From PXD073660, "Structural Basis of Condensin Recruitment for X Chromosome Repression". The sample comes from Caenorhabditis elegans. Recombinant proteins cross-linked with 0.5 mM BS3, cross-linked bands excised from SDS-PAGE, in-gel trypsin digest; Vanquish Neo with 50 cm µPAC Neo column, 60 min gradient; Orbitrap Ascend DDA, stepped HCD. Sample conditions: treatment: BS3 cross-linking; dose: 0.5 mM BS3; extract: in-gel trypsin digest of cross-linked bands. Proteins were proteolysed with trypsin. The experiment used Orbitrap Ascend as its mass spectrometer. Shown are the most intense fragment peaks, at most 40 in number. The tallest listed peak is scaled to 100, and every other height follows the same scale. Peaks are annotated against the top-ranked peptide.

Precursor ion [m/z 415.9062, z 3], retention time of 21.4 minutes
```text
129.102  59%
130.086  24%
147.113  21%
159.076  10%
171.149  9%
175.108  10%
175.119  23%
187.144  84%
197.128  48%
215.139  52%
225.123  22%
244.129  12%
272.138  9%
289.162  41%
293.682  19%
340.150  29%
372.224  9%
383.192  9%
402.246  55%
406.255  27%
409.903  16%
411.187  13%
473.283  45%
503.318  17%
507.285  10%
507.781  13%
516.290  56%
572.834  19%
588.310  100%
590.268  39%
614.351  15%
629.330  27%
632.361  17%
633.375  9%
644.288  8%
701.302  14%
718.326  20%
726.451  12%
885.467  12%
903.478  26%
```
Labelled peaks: 187.144 -> a2, 129.102 -> y1-H2O, 516.290 -> y8++, 215.139 -> b2, 197.128 -> b2-H2O, 903.478 -> y7, 130.086 -> y1-NH3, 147.113 -> y1, 572.834 -> y9++, 503.318 -> y4, 632.361 -> y5, 409.903 -> prec-H2O+++, 614.351 -> b5, 507.781 -> y8-NH3++, 244.129 -> int DK, 885.467 -> y7-H2O, 507.285 -> y8-H2O++
Assignment: TLKD[Carbamidomethyl]VEDKIK
Certainty: 70%
Other contenders: none
Neutral mass: 1244.697 Da